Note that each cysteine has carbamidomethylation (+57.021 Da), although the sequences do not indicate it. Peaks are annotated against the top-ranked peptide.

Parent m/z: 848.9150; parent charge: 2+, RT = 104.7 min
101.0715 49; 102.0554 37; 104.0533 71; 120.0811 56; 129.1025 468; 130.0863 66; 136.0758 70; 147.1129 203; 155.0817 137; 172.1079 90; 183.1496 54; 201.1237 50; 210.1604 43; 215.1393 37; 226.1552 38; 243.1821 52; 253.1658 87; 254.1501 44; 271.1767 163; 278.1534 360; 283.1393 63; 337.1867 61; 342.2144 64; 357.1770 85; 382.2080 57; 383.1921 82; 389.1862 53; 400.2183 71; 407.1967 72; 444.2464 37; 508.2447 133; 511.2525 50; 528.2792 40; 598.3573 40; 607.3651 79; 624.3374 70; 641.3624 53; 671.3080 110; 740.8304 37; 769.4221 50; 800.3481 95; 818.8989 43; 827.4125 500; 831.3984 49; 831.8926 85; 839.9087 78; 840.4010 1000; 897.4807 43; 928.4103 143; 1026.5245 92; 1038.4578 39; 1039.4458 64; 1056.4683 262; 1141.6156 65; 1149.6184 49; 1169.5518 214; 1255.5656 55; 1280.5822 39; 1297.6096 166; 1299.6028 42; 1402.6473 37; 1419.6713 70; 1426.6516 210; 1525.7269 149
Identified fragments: 840.4010 parent-NH3++; 129.1025 y1-H2O; 278.1534 y2; 1056.4683 y8; 1169.5518 y9; 1426.6516 y11; 147.1129 y1; 1297.6096 y10; 271.1767 b2; 1525.7269 y12; 928.4103 y7; 508.2447 y4; 671.3080 y5; 800.3481 y6; 1026.5245 b8; 172.1079 b1; 253.1658 b2-H2O; 357.1770 VEQ internal; 383.1921 b3-NH3; 839.9087 parent-H2O++; 407.1967 y3; 400.2183 b3; 104.0533 imm(M); 624.3374 b5-NH3; 136.0758 imm(Y); 1419.6713 b11; 130.0863 y1-NH3; 1039.4458 y8-NH3; 382.2080 b3-H2O; 641.3624 b5; 389.1862 y3-H2O; 243.1821 a2; 769.4221 b6; 511.2525 b4-NH3; 101.0715 imm(Q); 254.1501 b2-NH3; 897.4807 b7; 528.2792 b4; 1038.4578 y8-H2O; 1280.5822 y10-NH3; 102.0554 imm(E); 1402.6473 b11-NH3
Putative IDs:
- [Carbamyl]-KVEQLQQEYTEMK	0.99
PTMs: carbamylation on the N-terminus
Precursor mass error: +1.0 ppm
Matched intensity: 76%
Bond coverage: 12 of 12
Protein match: E3 ubiquitin/ISG15 ligase TRIM25 (TRIM25, Q14258)
Neutral mass: 1695.815 Da
Order not fixed by the main ion series: none

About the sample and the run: Sample source (organism): Homo sapiens. Sample details: material: cells; strain: 143B.TK- and its rho0 derivative (mixed); method: SILAC labelling, Q Exactive; silac mix: rho0 cells versus parental 143B.TK- cells. Enzyme: trypsin. Fragmentation by HCD.